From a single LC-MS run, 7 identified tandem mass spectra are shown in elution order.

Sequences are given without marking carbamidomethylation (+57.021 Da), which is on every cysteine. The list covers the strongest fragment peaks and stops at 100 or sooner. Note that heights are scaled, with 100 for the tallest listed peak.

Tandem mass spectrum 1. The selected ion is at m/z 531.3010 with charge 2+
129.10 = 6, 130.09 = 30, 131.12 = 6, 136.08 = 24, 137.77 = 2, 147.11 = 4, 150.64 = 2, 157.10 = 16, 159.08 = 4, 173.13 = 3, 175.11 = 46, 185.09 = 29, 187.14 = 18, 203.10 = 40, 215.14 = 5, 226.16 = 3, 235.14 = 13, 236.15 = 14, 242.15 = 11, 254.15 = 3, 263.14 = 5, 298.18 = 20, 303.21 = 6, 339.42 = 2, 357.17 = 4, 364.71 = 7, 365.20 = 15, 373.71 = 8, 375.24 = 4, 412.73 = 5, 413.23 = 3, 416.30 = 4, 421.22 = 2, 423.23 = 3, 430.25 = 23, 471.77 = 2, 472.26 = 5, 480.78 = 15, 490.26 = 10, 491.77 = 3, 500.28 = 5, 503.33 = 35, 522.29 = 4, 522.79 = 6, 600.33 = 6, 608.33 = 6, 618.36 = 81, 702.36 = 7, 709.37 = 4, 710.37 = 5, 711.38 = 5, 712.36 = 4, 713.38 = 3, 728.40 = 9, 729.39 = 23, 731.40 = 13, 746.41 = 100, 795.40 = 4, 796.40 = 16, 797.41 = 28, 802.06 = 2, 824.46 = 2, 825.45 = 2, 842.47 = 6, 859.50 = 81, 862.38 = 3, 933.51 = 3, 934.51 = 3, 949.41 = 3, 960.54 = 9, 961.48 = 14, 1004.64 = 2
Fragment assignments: y1 +K at 147.11, y2 +R at 303.21, y3 +I at 416.30, y4 +S at 503.33, y5 +D at 618.36, y6 +Q at 746.41, y6^2+ at 373.71, y7 +L at 859.50, y7^2+ at 430.25, y8^2+ +T at 480.78, b2 +TT at 203.10, y1-18 at 129.10, y1-17 at 130.09, y6-18 at 728.40, y6-17 at 729.39, y6-18^2+ at 364.71, y6-17^2+ at 365.20, y7-17 at 842.47, y8-18^2+ at 471.77, y8-17^2+ at 472.26, b2-18 at 185.09, b3-18 at 298.18, a2 at 175.11, precursor-17^2+ at 522.79, int TL-28 at 187.14, int TL at 215.14, int LQ at 242.15, int LQD at 357.17
Rank 1: TTLQDSIRK (prob. 0.99)
Calculated monoisotopic mass: 1060.5877 Da
Precursor error: -0.2 ppm
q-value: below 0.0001

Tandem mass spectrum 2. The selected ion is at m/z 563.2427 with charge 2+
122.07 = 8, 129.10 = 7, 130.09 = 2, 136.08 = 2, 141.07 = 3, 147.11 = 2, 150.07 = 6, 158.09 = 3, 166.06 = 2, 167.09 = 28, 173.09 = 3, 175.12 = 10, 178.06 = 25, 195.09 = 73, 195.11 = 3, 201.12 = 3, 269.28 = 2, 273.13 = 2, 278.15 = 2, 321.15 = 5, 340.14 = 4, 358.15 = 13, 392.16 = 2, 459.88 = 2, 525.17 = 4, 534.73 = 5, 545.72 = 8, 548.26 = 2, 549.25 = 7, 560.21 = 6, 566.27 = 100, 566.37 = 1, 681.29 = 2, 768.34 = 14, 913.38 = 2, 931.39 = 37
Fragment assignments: y1 +R at 175.12, y4 +PMY at 566.27, y5 +D at 681.29, y6 +S at 768.34, y7 +Y at 931.39, y8^2+ +H at 534.73, b2 +GH at 195.09, b3 +Y at 358.15, b5 +SD at 560.21, y1-17 at 158.09, y2-17 at 321.15, y4-18 at 548.26, y4-17 at 549.25, y7-18 at 913.38, b3-18 at 340.14, a2 at 167.09, int PMY at 392.16, imm. Y at 136.08
Rank 1: GHYSDPMYR (prob. 0.99)
Calculated monoisotopic mass: 1124.4709 Da
Precursor error: -0.1 ppm
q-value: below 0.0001

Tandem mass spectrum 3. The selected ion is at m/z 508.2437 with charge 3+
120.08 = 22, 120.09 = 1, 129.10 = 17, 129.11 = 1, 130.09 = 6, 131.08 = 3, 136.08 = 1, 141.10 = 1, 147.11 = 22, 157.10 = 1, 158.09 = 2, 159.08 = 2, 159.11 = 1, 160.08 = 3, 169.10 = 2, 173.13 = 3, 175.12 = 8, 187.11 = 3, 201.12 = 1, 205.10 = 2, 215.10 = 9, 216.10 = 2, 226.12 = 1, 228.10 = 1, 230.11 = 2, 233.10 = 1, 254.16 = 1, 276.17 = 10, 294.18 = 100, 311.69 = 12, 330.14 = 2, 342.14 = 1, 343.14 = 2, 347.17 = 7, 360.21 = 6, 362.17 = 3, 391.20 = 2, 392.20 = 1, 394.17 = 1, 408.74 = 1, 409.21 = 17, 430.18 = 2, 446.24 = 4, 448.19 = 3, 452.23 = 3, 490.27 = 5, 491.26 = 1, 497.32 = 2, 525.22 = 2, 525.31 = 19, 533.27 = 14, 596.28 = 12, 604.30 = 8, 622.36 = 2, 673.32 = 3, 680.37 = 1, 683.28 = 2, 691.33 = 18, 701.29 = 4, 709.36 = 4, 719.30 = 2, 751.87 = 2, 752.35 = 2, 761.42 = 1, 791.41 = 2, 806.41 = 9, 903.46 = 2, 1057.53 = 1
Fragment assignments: y1 +R at 175.12, y3 +GD at 347.17, y4 +V at 446.24, y5 +S at 533.27, y6 +A at 604.30, y7 +S at 691.33, b2 +MT at 233.10, b4 +QS at 448.19, b7 +PSS at 719.30, y1-17 at 158.09, y3-17 at 330.14, y7-18 at 673.32, y11-18 at 1057.53, b3-18 at 343.14, b4-18 at 430.18, b7-18 at 701.29, a2 at 205.10, imm. R at 129.11
Rank 1: MTQSPSSLSASVGDR (prob. 0.99)
Calculated monoisotopic mass: 1521.7093 Da
Precursor error: -0.0 ppm
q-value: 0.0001

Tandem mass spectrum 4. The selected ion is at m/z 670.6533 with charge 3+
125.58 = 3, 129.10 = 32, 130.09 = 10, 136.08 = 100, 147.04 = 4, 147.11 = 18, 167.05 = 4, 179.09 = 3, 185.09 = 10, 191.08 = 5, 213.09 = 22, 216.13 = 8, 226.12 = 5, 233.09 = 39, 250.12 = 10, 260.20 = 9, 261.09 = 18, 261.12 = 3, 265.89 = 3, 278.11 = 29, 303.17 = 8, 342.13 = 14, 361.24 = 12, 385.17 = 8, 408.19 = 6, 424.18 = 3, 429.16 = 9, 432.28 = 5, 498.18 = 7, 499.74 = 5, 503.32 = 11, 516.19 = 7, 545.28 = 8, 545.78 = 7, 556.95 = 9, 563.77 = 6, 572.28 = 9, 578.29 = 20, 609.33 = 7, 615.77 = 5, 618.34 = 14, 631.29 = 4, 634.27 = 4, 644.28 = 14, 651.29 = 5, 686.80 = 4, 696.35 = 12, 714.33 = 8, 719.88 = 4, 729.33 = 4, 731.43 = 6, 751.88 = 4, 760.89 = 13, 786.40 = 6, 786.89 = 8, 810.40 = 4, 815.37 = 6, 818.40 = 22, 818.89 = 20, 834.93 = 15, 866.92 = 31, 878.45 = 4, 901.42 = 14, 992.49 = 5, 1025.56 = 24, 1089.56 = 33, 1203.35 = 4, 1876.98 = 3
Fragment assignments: y1 +K at 147.11, y2 +L at 260.20, y3 +T at 361.24, y4 +A at 432.28, y5 +A at 503.32, y6 +D at 618.34, y7 +I at 731.43, y9 +NM(+15.99) at 992.49, y10 +P at 1089.56, y10^2+ at 545.28, y11^2+ +K at 609.33, y13^2+ +SS at 696.35, y14^2+ +E at 760.89, y15^2+ +D at 818.40, y16^2+ +P at 866.92, y16^3+ at 578.29, b2 +YN at 278.11, y1-18 at 129.10, y1-17 at 130.09, y10-64 at 1025.56, y14-18^2+ at 751.88, y16-64^2+ at 834.93, b2-17 at 261.09, a2 at 250.12, int PD-28 at 185.09, int PD at 213.09, int SK at 216.13, int SSK at 303.17, int PDE at 342.13, int PDES at 429.16, int PDESS at 516.19, int PDESSK at 644.28, imm. Y at 136.08
Rank 1: YNPDESSKPNM(+15.99)IDAATLK (prob. 0.98)
Calculated monoisotopic mass: 2008.9412 Da
Precursor error: -1.5 ppm
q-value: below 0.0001

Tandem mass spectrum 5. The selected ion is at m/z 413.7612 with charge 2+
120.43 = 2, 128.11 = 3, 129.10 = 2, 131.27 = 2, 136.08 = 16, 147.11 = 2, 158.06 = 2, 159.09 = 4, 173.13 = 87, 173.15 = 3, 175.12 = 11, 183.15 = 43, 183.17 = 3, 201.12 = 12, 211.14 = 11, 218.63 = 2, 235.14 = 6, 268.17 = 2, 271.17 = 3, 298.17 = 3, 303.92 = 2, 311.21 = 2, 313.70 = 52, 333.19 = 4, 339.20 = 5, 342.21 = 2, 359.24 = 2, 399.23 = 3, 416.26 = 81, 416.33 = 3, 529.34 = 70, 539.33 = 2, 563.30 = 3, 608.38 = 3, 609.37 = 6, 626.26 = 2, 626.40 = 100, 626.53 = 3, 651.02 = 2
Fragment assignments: y1 +R at 175.12, y3 +AL at 359.24, y4 +G at 416.26, y5 +L at 529.34, y6 +P at 626.40, y6^2+ at 313.70, b2 +SL at 201.12, b3 +P at 298.17, y2-17 at 271.17, y3-17 at 342.21, y4-17 at 399.23, y6-17 at 609.37, a2 at 173.13, int LP-28 at 183.15, int LP at 211.14, int PLG at 268.17, int PLGA at 339.20
Rank 1: SLPLGALR (prob. 0.99)
Calculated monoisotopic mass: 825.5072 Da
Precursor error: +0.7 ppm
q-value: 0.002

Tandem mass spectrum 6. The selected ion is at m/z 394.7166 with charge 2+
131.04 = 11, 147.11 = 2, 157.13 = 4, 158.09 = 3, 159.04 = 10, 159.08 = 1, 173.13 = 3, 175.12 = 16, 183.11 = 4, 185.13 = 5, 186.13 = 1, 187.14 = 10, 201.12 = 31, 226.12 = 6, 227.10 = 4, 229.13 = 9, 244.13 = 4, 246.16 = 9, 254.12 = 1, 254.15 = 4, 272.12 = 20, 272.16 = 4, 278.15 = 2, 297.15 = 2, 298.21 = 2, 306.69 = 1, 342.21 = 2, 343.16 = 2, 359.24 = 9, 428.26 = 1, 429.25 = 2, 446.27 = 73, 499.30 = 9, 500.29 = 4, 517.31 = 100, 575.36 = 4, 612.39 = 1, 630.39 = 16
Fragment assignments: y1 +R at 175.12, y2 +A at 246.16, y3 +I at 359.24, y4 +S at 446.27, y5 +A at 517.31, y6 +L at 630.39, b1 +(+43.01)-D at 159.04, b2 +L at 272.12, b3 +A at 343.16, y1-17 at 158.09, y2-17 at 229.13, y3-17 at 342.21, y4-18 at 428.26, y4-17 at 429.25, y5-18 at 499.30, y6-18 at 612.39, y6-18^2+ at 306.69, b2-18 at 254.12, a1 at 131.04, a2 at 244.13, int LA-28 at 157.13, int AS at 159.08, int SI-28 at 173.13, int SI-18 at 183.11, int LA at 185.13, int SI at 201.12, int LAS-18 at 254.15, int LAS at 272.16
Rank 1: (+43.01)-DLASIAR (prob. 0.90)
Calculated monoisotopic mass: 787.4188 Da
Precursor error: -0.2 ppm
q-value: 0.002

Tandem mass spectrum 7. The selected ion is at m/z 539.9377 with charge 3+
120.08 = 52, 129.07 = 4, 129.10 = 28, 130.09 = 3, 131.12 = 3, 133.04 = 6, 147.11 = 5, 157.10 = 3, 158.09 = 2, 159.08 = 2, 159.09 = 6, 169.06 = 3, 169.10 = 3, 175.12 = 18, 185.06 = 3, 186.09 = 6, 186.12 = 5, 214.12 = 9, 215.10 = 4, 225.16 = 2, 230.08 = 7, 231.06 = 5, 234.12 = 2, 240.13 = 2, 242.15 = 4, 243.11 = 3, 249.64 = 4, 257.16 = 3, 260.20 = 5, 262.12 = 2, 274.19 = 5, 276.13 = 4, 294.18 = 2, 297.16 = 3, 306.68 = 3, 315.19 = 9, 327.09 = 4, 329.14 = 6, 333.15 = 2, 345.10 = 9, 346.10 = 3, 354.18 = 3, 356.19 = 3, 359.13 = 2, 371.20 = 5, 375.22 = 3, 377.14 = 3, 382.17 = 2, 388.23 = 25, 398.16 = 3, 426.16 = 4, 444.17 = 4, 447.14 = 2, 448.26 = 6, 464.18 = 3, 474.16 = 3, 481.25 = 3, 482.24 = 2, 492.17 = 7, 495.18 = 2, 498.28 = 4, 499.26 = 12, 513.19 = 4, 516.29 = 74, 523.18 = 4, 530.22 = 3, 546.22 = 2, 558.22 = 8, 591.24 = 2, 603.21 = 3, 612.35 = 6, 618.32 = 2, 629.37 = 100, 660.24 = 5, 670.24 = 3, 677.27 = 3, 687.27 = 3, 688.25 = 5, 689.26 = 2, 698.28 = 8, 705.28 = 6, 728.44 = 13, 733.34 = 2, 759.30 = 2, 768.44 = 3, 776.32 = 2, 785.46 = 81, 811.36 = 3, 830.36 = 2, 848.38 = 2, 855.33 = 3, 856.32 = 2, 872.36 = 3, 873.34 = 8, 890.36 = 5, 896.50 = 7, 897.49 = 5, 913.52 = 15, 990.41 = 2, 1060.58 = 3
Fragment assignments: y1 +R at 175.12, y2 +V at 274.19, y3 +N at 388.23, y4 +Q at 516.29, y5 +L at 629.37, y5^2+ at 315.19, y6 +V at 728.44, y7 +G at 785.46, y8 +Q at 913.52, y9 +F at 1060.58, b3 +GGV at 214.12, b4 +N(+0.98) at 329.14, b5 +D at 444.17, b6 +N at 558.22, b7 +F at 705.28, b9 +QG at 890.36, y1-17 at 158.09, y2-17 at 257.16, y3-17 at 371.20, y4-18 at 498.28, y4-17 at 499.26, y5-17 at 612.35, y5-17^2+ at 306.68, y7-17 at 768.44, b5-18 at 426.16, b7-18 at 687.27, b7-17 at 688.25, b9-18 at 872.36, b9-17 at 873.34, a3 at 186.12, a6 at 530.22, int GV-28 at 129.10, int GV at 157.10, int QG at 186.09, int VN(+0.98) at 215.10, int DN at 230.08, int N(+0.98)D at 231.06, int NF-28 at 234.12, int LQ at 242.15, int QN at 243.11, int NF at 262.12, int FQ at 276.13, int FQG at 333.15, int N(+0.98)DN at 345.10, int LQN at 356.19, int DNF at 377.14, int N(+0.98)DNF at 492.17, imm. F at 120.08
Rank 1: GGVN(+0.98)DNFQGVLQNVR (prob. 0.95)
Calculated monoisotopic mass: 1616.7907 Da
Precursor error: +0.4 ppm
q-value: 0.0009

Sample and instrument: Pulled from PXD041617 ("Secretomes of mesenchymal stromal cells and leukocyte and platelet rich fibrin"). Organism(s): Homo sapiens. Sample details: material: L-PRF conditioned medium; extract: conditioned medium, 3 kDa ultrafiltration. The protease used was trypsin. Spectra were recorded on LTQ Orbitrap Elite using HCD fragmentation.